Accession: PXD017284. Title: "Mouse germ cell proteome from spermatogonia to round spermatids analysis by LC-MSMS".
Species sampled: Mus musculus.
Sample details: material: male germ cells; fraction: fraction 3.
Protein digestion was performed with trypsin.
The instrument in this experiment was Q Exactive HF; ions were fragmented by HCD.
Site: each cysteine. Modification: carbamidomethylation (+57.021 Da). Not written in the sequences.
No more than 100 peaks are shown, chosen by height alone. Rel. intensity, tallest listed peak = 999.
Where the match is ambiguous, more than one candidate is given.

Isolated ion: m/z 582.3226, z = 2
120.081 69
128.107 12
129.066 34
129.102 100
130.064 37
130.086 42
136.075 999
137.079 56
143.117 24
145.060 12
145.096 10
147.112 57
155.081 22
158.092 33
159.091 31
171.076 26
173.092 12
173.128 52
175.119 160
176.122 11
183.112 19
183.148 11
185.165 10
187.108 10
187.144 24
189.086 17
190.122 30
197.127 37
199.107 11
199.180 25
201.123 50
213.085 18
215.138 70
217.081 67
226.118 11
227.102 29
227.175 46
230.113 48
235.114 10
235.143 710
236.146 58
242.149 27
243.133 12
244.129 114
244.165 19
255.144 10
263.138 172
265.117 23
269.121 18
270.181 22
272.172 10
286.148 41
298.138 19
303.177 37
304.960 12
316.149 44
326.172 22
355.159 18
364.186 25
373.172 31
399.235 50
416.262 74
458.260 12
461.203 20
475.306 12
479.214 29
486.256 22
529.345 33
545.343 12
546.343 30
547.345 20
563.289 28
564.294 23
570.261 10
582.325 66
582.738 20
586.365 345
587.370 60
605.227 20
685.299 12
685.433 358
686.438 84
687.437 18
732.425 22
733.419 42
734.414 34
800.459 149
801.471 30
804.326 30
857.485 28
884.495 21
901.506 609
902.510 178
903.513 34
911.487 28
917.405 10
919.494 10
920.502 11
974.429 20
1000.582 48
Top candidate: YVTDVGILQR
Confidence: 0.99
Molecular formula: C52H86N14O16; Theoretical neutral mass: 1162.6346 Da; Intensity explained: 76%; Precursor neutral mass: 1162.631 Da
Annotation: imm. Y = 136.075; imm. Y isotope = 137.079; y1-NH3 = 158.092; int(VT-CO) = 173.128; y1 = 175.119; y1 isotope = 176.122; int(VT-H2O) = 183.112; int(TD-CO) = 189.086; int(IL-CO) = 199.180; int(VT) = 201.123; int(TD) = 217.081; int(IL) = 227.175; a2 = 235.143; a2 isotope = 236.146; int(LQ) = 242.149; b2 = 263.138; int(VGI) = 270.181; y2-NH3 = 286.148; int(VTD-H2O) = 298.138; y2 = 303.177; int(VTD) = 316.149; b3 = 364.186; int(TDVG) = 373.172; y3-NH3 = 399.235; y3 = 416.262; b4-H2O = 461.203; b4 = 479.214; y4 = 529.345; prec++ = 582.325; y5 = 586.365; y5 isotope = 587.370; y6 = 685.433; y6 isotope = 686.438; y6 2nd isotope = 687.437; y7 = 800.459; y8 = 901.506; y8 isotope = 902.510; y8 2nd isotope = 903.513; y9 = 1000.582